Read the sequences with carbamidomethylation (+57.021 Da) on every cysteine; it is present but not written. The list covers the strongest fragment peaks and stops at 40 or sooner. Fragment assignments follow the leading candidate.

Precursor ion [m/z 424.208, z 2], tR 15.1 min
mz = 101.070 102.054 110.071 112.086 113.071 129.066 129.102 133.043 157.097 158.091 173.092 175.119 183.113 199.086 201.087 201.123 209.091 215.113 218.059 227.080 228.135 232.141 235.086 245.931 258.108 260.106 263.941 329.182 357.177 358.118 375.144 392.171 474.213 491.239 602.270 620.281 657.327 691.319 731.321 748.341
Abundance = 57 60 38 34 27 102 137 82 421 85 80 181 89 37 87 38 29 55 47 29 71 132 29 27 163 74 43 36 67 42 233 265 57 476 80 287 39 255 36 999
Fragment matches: y1+ (175.119); y2+ (232.141); y3+ (392.171); y4+ (491.239); y5+ (620.281); y6+ (691.319); y7+ (748.341); b2+ (157.097); b3+ (228.135); b4+ (357.177); y1-NH3+ (158.091); y2-NH3+ (215.113); y3-NH3+ (375.144); y4-NH3+ (474.213); y5-H2O+ (602.270); y7-NH3+ (731.321); a2+ (129.102); a4+ (329.182); internal GA-CO (101.070); internal GA (129.066); internal AE-CO (173.092); internal AE (201.087); internal CG (218.059); internal GAE (258.108); internal VC (260.106); immonium E (102.054); immonium R-NH3 (112.086); immonium C(cam) (133.043)
Top candidate: VGAEVCGR (prob. 99%)
Mods: only the fixed ones | Theoretical neutral mass: 846.4018 Da | Share of listed intensity explained: 91% | Measured neutral mass: 846.401 Da | Order not shown by the fragments: none

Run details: Conditions of this sample: run type: standard. Fragmentation: HCD. No biological sample was used; the peptides were synthesised.